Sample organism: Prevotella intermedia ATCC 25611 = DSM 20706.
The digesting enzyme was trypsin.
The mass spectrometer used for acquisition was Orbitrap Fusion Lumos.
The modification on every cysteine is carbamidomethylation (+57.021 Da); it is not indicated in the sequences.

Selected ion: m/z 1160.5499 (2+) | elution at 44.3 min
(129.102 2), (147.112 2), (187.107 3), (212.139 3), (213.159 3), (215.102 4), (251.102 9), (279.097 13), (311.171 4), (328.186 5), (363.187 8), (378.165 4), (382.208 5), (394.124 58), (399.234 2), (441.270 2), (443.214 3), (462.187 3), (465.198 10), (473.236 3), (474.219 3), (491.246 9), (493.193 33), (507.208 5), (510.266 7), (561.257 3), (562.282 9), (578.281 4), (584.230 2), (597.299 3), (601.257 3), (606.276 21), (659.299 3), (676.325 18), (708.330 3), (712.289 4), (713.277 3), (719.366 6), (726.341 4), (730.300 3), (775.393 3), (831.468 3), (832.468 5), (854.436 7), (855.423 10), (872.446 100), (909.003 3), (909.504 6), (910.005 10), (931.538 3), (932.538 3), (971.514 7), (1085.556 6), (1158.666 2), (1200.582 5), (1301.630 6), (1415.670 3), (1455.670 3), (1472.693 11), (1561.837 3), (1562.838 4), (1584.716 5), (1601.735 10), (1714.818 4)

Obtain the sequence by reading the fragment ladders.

For precursor m/z 1160.5499 and charge 2+: neutral mass 2319.085 Da.

y series, C-terminal residue first, counted from water plus a proton (19.018):
y1 147.112: +128.094 = K
y3 363.187: +216.075 = a gap that could be D + T, or E + S
y4 491.246: +128.059 = Q
y5 562.282: +71.036 = A
y6 676.325: +114.043 = N
y7 775.393: +99.068 = V
y8 872.446: +97.053 = P
y9 971.514: +99.068 = V
y10 1085.556: +114.042 = N
y11 1200.582: +115.026 = D
y12 1301.630: +101.048 = T
y13 1415.670: +114.040 = N
y14 1472.693: +57.023 = G
y15 1601.735: +129.042 = E
y16 1714.818: +113.083 = L/I
Step from the last y ion to MH+: 605.27 = an unassigned stretch

From a start of one proton (1.007), the b ions read from the N-terminal end:
b2 279.097: +278.090 = a gap that could be D + Y, or F + M, or M + M(+15.99)
b3 394.124: +115.027 = D
b4 493.193: +99.069 = V
b5 606.276: +113.083 = L/I
b6 719.366: +113.090 = L/I

Result: {278.090}DVLLEGNTDNVPVNAQ{216.075}K, incomplete where a mass is shown. L is written for L/I.

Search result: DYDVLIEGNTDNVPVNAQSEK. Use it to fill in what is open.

DY accounts for the 278.090 gap (calc. 278.090).
SE accounts for the 216.075 gap (calc. 216.075).
Its calculated mass is 2319.087 Da, and the precursor gives 2319.085.

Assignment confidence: 99%
Assigned peaks: 129.102 y1-H2O, 147.112 y1, 187.107 internal DV-CO, 213.159 internal VL, 215.102 internal DV, 251.102 a2, 279.097 b2, 311.171 internal NVP, 328.186 internal DVL, 363.187 y3, 378.165 internal YDV, 382.208 internal PVNA, 394.124 b3, 441.270 internal DVLI, 465.198 a4, 473.236 y4-H2O, 474.219 y4-NH3, 491.246 y4, 493.193 b4, 510.266 internal PVNAQ, 562.282 y5, 578.281 a5, 597.299 internal PVNAQS, 606.276 b5, 659.299 y6-NH3, 676.325 y6, 719.366 b6, 775.393 y7, 854.436 y8-H2O, 855.423 y8-NH3, 872.446 y8, 971.514 y9, 1085.556 y10, 1200.582 y11, 1301.630 y12, 1415.670 y13, 1455.670 y14-NH3, 1472.693 y14, 1584.716 y15-NH3, 1601.735 y15, 1714.818 y16